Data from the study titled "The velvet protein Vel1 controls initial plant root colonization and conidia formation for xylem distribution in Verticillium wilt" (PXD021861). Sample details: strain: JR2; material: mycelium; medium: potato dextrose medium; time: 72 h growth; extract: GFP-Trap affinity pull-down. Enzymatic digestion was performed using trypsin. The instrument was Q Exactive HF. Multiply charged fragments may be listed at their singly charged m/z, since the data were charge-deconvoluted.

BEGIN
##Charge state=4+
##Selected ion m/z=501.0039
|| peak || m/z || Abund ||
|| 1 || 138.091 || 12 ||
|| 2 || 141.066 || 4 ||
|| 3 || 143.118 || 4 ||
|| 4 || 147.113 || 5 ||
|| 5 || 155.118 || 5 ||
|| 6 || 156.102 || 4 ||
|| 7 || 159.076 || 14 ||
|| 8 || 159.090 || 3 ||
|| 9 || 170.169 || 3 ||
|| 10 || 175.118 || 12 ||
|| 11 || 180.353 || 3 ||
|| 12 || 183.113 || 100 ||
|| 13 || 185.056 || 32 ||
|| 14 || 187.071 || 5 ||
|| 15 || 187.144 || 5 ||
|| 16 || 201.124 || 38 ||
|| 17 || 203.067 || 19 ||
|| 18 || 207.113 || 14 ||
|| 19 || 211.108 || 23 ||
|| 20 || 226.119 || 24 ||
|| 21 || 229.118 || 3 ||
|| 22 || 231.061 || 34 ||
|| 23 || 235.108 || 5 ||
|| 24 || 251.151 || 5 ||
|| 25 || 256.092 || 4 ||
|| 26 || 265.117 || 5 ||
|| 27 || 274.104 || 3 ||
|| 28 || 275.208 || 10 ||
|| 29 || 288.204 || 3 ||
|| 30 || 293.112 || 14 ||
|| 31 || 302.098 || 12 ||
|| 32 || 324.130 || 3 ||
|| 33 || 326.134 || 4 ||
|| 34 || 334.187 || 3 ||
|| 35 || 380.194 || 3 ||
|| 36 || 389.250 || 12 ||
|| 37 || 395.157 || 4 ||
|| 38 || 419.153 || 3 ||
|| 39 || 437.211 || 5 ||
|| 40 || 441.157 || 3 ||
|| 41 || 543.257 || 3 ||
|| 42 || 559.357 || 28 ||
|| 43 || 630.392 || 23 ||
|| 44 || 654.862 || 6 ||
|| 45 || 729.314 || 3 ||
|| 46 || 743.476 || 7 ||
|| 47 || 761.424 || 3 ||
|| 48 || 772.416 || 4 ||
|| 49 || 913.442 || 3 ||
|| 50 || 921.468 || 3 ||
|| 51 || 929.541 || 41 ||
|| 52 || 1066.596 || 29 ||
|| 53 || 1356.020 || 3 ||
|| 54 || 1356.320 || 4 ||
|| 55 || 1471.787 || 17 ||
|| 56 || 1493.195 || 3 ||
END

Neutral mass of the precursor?
1999.986 Da, the result of (m/z minus 1.00728) times 4.

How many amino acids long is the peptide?
18 residues.

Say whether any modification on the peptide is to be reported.
No, none to report.

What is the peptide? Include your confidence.
EVDDAYELHGELAGLNKK
P(correct): 99%
Also possible: none

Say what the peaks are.
929.54 y9, 201.12 a2, 1066.60 y10, 559.36 y5, 630.39 y6, 211.11 b2-18, 1471.79 y13, 302.10 int. DDA, 389.25 y3, 275.21 y2, 743.48 y7, 654.86 y12^2+, 147.11 y1, 437.21 int. ELHG, 326.13 b3-18, 543.26 int. YELH, 380.19 int. ELH, 229.12 b2, 441.16 b4-18, 324.13 int. HGE

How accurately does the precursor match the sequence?
Using the theoretical m/z of 501.0035, one obtains an error of +0.7 ppm.

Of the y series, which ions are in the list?
y1, y2, y3, y5, y6, y7, y9, y10, y12 and y13.

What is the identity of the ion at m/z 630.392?
m/z 630.392 is y6: the last 6 residues (AGLNKK), charge 1+.

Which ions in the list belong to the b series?
b2.